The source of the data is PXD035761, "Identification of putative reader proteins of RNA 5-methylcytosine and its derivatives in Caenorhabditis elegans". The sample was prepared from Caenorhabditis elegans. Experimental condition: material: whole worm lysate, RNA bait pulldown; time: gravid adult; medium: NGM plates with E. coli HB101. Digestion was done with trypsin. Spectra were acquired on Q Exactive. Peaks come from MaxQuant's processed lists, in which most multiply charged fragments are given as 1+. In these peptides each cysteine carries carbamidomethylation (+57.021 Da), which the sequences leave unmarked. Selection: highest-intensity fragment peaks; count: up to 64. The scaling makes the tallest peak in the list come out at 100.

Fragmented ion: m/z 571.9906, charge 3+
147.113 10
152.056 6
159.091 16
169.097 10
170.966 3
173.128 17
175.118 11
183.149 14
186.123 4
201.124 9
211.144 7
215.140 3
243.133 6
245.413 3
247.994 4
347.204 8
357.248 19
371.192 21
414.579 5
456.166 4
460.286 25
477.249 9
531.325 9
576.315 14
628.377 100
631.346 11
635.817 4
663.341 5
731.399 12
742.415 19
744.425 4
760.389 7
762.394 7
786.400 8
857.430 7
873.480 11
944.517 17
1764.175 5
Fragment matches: int. PA = 169.097 | y1 = 175.118 | a2 = 183.149 | b2 = 211.144 | int. EI-CO = 215.140 | int. EI = 243.133 | y3 = 347.204 | y4 = 460.286 | y9-NH3++ = 477.249 | y5 = 531.325 | y6 = 628.377 | b6 = 631.346 | y7 = 742.415 | b7 = 744.425 | b8 = 873.480
Matches:
#1 IPPPPEIEVNPAIATR (99%)
Mods: none
Theoretical neutral mass: 1712.9461 Da
Mass error: +2.2 ppm
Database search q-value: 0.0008